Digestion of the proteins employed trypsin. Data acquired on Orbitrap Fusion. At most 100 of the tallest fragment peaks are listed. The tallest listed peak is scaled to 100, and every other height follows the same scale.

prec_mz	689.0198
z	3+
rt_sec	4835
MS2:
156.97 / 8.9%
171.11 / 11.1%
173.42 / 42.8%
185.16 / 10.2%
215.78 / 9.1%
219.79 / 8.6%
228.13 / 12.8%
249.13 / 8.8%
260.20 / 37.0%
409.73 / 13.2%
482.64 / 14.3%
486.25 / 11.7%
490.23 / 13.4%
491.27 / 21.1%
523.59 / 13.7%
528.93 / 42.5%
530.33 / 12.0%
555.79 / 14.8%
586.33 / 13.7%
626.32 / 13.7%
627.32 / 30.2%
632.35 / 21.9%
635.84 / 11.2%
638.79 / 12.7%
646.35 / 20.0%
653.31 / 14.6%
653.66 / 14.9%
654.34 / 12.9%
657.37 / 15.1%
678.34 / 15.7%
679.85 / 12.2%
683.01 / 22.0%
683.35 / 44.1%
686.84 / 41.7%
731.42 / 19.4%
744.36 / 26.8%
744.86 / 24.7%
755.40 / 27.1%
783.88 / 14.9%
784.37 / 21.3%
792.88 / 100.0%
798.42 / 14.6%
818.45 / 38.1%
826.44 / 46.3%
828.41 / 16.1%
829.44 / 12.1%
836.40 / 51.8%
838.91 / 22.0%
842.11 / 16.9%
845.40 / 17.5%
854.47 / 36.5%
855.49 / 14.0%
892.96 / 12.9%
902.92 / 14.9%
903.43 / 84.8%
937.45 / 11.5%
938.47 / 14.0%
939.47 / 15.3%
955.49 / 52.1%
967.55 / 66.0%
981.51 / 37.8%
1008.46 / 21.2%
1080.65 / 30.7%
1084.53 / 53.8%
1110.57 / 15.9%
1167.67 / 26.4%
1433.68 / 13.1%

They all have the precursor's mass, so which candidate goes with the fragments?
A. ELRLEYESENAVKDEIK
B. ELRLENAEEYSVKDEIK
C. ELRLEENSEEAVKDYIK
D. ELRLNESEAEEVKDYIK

B: ELRLENAEEYSVKDEIK. Matches (b and y ions) = 6 for A, 16 for B, 3 for C and 4 for D.

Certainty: 99%
Interpreted peaks:
- b15++, 903.43
- b9, 1084.53
- b8, 955.49
- b7, 826.44
- p-NH3+++, 683.35
- y7, 818.45
- y8, 981.51
- y2, 260.20
- b6, 755.40
- p-H2O+++, 683.01
- b14++, 838.91
- y5, 632.35
- y8++, 491.27
- y6, 731.42
- y9, 1110.57
- b8-NH3 isotope, 939.47
- y9++, 555.79
- b8-NH3, 938.47
- y7++, 409.73
- b12, 1433.68
- y4-H2O, 486.25